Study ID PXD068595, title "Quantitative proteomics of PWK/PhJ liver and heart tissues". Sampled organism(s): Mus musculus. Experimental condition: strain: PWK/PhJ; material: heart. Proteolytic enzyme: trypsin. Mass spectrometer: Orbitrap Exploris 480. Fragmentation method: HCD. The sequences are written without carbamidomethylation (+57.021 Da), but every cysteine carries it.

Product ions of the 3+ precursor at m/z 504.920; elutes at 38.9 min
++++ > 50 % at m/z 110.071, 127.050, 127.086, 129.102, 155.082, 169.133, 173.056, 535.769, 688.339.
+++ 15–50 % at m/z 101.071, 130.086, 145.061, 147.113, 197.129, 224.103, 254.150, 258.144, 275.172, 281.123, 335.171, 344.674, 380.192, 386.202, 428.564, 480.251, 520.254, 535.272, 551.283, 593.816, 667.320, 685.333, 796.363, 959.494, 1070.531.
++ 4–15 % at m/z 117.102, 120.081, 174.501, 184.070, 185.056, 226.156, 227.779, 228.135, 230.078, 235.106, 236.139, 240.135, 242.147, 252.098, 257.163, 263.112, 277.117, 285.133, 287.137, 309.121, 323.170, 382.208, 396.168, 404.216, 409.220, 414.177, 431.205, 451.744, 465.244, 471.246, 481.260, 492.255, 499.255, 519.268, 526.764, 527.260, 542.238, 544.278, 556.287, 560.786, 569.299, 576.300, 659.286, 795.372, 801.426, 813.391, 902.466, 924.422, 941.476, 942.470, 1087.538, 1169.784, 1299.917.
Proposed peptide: GDGPVQGTIHFEQK
Confidence: very high
Mods: none
Share of listed intensity explained: 72%
Backbone bonds with an ion: 12 of 13
Protein: Superoxide dismutase [Cu-Zn] (Sod1, P08228)
Location: 11-24
Measured neutral mass: 1511.738 Da
Assignments: 147.113 [y1], 275.172 [y2], 404.216 [y3], 551.283 [y4], 688.339 [y5], 344.674 [y5(2+)], 801.426 [y6], 902.466 [y7], 451.744 [y7(2+)], 959.494 [y8], 480.251 [y8(2+)], 1087.538 [y9], 544.278 [y9(2+)], 593.816 [y10(2+)], 428.564 [y11(3+)], 173.056 [b2], 230.078 [b3], 129.102 [y1-H2O], 130.086 [y1-NH3], 257.163 [y2-H2O], 258.144 [y2-NH3], 386.202 [y3-H2O], 941.476 [y8-H2O], 942.470 [y8-NH3], 471.246 [y8-H2O(2+)], 1070.531 [y9-NH3], 535.272 [y9-H2O(2+)], 535.769 [y9-NH3(2+)], 309.121 [b4-H2O], 145.061 [a2], 127.086 [int(GP-CO)], 155.082 [int(GP)], 169.133 [int(PV-CO)], 197.129 [int(PV)], 228.135 [int(VQ)], 254.150 [int(GPV)], 277.117 [int(FE)], 285.133 [int(HF)], 287.137 [int(QGT)], 382.208 [int(GPVQ)], 396.168 [int(HFE-H2O)], 409.220 [int(GTIH)], 414.177 [int(HFE)], 527.260 [int(IHFE)], 542.238 [int(HFEQ)], 101.071 [imm. Q], 110.071 [imm. H], 120.081 [imm. F]